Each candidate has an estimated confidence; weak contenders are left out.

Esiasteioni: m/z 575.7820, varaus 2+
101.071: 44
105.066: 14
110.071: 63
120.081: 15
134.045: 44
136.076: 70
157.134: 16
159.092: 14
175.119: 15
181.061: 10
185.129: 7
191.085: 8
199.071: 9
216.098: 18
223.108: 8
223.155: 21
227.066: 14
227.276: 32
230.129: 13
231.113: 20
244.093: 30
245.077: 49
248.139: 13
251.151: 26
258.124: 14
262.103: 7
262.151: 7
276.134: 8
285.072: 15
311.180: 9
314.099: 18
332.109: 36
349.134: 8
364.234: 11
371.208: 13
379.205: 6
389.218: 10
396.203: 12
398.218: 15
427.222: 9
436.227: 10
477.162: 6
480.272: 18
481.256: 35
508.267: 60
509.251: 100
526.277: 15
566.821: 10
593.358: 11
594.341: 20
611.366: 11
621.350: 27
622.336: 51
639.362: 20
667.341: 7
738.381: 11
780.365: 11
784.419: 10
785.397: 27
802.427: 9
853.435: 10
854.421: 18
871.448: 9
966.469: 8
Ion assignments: 134.045 -> y(1) +D | 262.103 -> y(2) +Q | 349.134 -> y(3) +S | 276.134 -> b(2) +QF | 389.218 -> b(3) +L | 526.277 -> b(4) +H | 639.362 -> b(5) +I | 802.427 -> b(6) +Y | 244.093 -> y(2)-H2O | 245.077 -> y(2)-NH3 | 332.109 -> y(3)-NH3 | 258.124 -> b(2)-H2O | 371.208 -> b(3)-H2O | 508.267 -> b(4)-H2O | 621.350 -> b(5)-H2O | 622.336 -> b(5)-NH3 | 311.180 -> b(5)-H2O++ | 784.419 -> b(6)-H2O | 785.397 -> b(6)-NH3 | 871.448 -> b(7)-H2O | 436.227 -> b(7)-H2O++ | 101.071 -> a(1) | 248.139 -> a(2) | 611.366 -> a(5) | 216.098 -> internal SQ | 223.155 -> internal LH-CO | 251.151 -> internal LH | 364.234 -> internal LHI | 398.218 -> internal FLH | 110.071 -> imm(H) | 120.081 -> imm(F) | 136.076 -> imm(Y)
Leading candidate: QFLHIYSQD, probability 0.99
PTMs: none
Precursor mass error: +3.5 ppm
Share of listed intensity explained: 60%
Peptide ends: one end was not made by the enzyme
Order taken from the database: Q1-F2

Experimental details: Peptides were produced with trypsin as the protease. The spectra were recorded with HCD fragmentation.